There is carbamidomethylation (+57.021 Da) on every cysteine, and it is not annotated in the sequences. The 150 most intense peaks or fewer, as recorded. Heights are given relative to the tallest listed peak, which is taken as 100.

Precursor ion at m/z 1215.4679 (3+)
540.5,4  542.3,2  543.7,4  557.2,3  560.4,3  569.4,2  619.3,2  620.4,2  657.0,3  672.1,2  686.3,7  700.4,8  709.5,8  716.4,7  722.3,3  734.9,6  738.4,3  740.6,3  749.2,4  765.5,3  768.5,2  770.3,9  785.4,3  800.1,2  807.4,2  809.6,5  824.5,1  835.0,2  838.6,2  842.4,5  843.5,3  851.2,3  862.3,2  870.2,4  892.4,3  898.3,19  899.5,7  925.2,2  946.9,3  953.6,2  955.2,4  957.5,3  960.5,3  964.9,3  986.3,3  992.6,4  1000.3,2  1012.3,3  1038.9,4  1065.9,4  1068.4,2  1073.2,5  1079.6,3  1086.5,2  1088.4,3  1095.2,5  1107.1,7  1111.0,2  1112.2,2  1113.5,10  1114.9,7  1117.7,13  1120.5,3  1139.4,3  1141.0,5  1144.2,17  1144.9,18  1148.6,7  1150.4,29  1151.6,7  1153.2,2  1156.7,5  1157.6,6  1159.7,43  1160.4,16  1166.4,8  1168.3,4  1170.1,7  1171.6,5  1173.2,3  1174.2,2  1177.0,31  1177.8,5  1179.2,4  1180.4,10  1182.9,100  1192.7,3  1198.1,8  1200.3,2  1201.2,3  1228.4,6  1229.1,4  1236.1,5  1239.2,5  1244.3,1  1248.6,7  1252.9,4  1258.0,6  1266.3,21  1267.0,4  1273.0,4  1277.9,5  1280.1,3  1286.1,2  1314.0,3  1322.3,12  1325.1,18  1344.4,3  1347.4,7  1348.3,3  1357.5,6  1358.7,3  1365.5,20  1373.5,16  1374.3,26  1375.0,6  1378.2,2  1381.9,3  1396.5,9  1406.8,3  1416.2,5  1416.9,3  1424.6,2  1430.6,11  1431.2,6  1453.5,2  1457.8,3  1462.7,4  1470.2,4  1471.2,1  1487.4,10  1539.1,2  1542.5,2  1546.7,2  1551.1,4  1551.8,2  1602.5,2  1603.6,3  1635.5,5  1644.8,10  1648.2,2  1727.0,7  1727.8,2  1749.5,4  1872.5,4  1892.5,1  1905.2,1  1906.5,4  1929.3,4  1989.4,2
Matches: {"DLQGEEIISQDPSSS(+79.97)ES(+79.97)NAEDS(+79.97)EDGVTSHVSR": "very low", "DLQGEEIISQDPS(+79.97)SS(+79.97)ESNAEDS(+79.97)EDGVTSHVSR": "very low", "DLQGEEIISQDPS(+79.97)SSES(+79.97)NAEDS(+79.97)EDGVTSHVSR": "very low", "DLQGEEIISQDPS(+79.97)S(+79.97)SESNAEDS(+79.97)EDGVTSHVSR": "very low"}
Peak annotations, assuming the first: 686.3 y6, 842.4 y8, 1160.4 y20^2, 1266.3 y22^2, 1374.3 y24^2, 1487.4 y26^2, 1644.8 y29^2, 1177.0 y31^3, 672.1 b6, 1113.5 b10, 1228.4 b11, 1325.1 y24-H3PO4^2, 898.3 b16^2 or b8, 1430.6 y25^2 or b25^2, 1182.9 parent-H3PO4^3, 843.5 y8 13C

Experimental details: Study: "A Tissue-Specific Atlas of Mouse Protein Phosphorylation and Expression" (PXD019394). The sample material stems from Mus musculus. Recorded for this sample: run type: fraction series; material: testis; extract: phosphopeptides, SCX-IMAC enrichment; fraction: 2. The peptides result from digestion with trypsin. Setup: LTQ Orbitrap, CID. Fragments were measured at unit resolution, so match them within 0.5 m/z.